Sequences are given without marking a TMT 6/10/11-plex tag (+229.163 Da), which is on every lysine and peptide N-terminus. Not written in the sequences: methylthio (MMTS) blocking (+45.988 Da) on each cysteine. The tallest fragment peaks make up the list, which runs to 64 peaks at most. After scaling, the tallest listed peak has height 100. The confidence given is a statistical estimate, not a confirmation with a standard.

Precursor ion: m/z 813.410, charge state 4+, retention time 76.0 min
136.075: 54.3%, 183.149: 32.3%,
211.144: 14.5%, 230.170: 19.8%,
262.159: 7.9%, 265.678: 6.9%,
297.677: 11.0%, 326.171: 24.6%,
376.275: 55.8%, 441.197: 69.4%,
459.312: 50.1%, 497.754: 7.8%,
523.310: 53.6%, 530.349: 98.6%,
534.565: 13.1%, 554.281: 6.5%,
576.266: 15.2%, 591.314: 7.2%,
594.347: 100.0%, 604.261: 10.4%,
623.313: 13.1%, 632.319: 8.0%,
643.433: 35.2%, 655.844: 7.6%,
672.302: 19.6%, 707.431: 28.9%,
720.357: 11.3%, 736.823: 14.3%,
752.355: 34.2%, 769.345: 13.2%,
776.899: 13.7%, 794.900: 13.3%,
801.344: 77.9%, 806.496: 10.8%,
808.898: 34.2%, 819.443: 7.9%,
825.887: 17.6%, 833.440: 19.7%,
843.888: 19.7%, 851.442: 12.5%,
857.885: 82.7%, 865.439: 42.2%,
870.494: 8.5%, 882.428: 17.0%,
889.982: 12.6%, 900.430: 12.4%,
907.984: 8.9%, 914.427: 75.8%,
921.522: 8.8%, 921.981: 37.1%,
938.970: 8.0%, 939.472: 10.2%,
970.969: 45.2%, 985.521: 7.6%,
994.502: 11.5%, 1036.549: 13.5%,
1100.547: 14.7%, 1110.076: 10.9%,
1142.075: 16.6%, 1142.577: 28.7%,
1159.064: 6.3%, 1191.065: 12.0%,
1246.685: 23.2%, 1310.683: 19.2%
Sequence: RRS[+79.9663]LGDM[+15.9949]SDEELLLPIDDYLAM[+15.9949]K
Estimated confidence: 85%
Competing matches: RRSLGDM[+15.9949]S[+79.9663]DEELLLPIDDYLAM[+15.9949]K 10%
Same sequence; the site is what is uncertain.
Mods: phosphorylation on S3, oxidation on M7 and oxidation on M22 | Backbone bonds with an ion: 14 of 22 | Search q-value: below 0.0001 | From protein: Titin (Ttn, A2ASS6) | Protein's organism: Mus musculus | Order not shown by the fragments: R1-D6, M7-D9, P15-I16
Explained peaks for the leading candidate:
136.075: 54.3% <imm. Y>, 183.149: 32.3% <int LP-CO>,
211.144: 14.5% <int LP>, 230.170: 19.8% <intact tag>,
262.159: 7.9% <y2++>, 265.678: 6.9% <y3-CH4SO++>,
297.677: 11.0% <y3++>, 326.171: 24.6% <int PID>,
376.275: 55.8% <y1>, 441.197: 69.4% <int PIDD>,
459.312: 50.1% <y2-CH4SO>, 497.754: 7.8% <b6++>,
523.310: 53.6% <y2>, 530.349: 98.6% <y3-CH4SO>,
534.565: 13.1% <b11+++>, 554.281: 6.5% <n/a>,
576.266: 15.2% <n/a>, 591.314: 7.2% <n/a>,
594.347: 100.0% <y3>, 604.261: 10.4% <int PIDDY>,
623.313: 13.1% <b9-H3PO4++>, 632.319: 8.0% <n/a>,
643.433: 35.2% <y4-CH4SO>, 655.844: 7.6% <y9++>,
672.302: 19.6% <b9++>, 707.431: 28.9% <y4>,
720.357: 11.3% <n/a>, 736.823: 14.3% <b10++>,
752.355: 34.2% <b11-H3PO4++>, 769.345: 13.2% <n/a>,
776.899: 13.7% <n/a>, 794.900: 13.3% <n/a>,
801.344: 77.9% <b11++>, 806.496: 10.8% <y5-CH4SO>,
808.898: 34.2% <precursor-H2O++++>, 819.443: 7.9% <n/a>,
825.887: 17.6% <n/a>, 833.440: 19.7% <n/a>,
843.888: 19.7% <n/a>, 851.442: 12.5% <n/a>,
857.885: 82.7% <b12++>, 865.439: 42.2% <b13-H3PO4++>,
870.494: 8.5% <y5>, 882.428: 17.0% <n/a>,
889.982: 12.6% <n/a>, 900.430: 12.4% <n/a>,
907.984: 8.9% <n/a>, 914.427: 75.8% <b13++>,
921.522: 8.8% <y6-CH4SO>, 921.981: 37.1% <b14-H3PO4++>,
938.970: 8.0% <n/a>, 939.472: 10.2% <n/a>,
970.969: 45.2% <b14++>, 985.521: 7.6% <y6>,
994.502: 11.5% <b6>, 1036.549: 13.5% <y7-CH4SO>,
1100.547: 14.7% <y7>, 1110.076: 10.9% <n/a>,
1142.075: 16.6% <b18-H3PO4++>, 1142.577: 28.7% <b18-H3PO4++ isotope>,
1159.064: 6.3% <n/a>, 1191.065: 12.0% <b18++>,
1246.685: 23.2% <y9-CH4SO>, 1310.683: 19.2% <y9>

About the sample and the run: Species of origin: Mus musculus. Experimental condition: strain: C57BL/6J; material: quadriceps muscle; extract: TiO2 phosphopeptide enrichment (acetyl-lysine flow-through); sex: female; mixed groups: young, aged, aged + Corylin, pooled reference. Proteolytic enzyme: trypsin. The spectra were recorded on Orbitrap Fusion Lumos.